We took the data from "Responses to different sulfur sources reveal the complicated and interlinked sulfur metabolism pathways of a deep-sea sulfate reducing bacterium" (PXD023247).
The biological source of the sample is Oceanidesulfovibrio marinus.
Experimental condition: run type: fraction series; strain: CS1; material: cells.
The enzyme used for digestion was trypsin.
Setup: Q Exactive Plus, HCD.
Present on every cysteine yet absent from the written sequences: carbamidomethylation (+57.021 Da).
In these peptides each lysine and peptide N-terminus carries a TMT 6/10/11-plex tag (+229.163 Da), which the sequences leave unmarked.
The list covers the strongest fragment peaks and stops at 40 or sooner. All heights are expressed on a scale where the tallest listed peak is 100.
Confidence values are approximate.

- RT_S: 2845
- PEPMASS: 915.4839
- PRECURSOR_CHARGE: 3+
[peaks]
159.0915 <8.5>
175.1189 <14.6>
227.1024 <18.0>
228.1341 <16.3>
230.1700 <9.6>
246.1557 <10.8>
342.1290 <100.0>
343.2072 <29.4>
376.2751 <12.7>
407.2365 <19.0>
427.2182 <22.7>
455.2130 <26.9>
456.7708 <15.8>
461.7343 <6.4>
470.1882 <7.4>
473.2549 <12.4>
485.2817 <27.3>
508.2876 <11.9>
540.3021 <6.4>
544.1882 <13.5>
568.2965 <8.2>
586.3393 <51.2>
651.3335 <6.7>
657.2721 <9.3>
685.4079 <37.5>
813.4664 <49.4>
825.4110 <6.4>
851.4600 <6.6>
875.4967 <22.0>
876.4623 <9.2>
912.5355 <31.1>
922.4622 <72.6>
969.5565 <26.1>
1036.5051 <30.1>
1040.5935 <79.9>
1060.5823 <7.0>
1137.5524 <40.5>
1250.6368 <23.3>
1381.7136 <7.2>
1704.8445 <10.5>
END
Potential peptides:
1. DGAIVQVGAPEDILTNPSTEYVAR (99%)
PTMs: only the fixed ones
Theoretical neutral mass: 2743.4231 Da
Precursor mass error: +2.5 ppm
Matched intensity: 76%
Bonds covered: 16 of 23
Precursor neutral mass: 2743.430 Da
Peak annotations: [(175.1189, "y1"), (227.1024, "internal PE"), (228.1341, "internal VQ"), (230.1700, "cleaved tag"), (246.1557, "y2"), (342.1290, "internal PED"), (455.2130, "internal PEDI"), (461.7343, "y8++"), (473.2549, "b3"), (508.2876, "y4"), (568.2965, "internal PEDIL"), (586.3393, "b4"), (685.4079, "b5"), (813.4664, "b6"), (825.4110, "y7"), (912.5355, "b7"), (922.4622, "y8"), (969.5565, "b8"), (1036.5051, "y9"), (1040.5935, "b9"), (1137.5524, "y10"), (1250.6368, "y11"), (1381.7136, "b12"), (1704.8445, "y15")]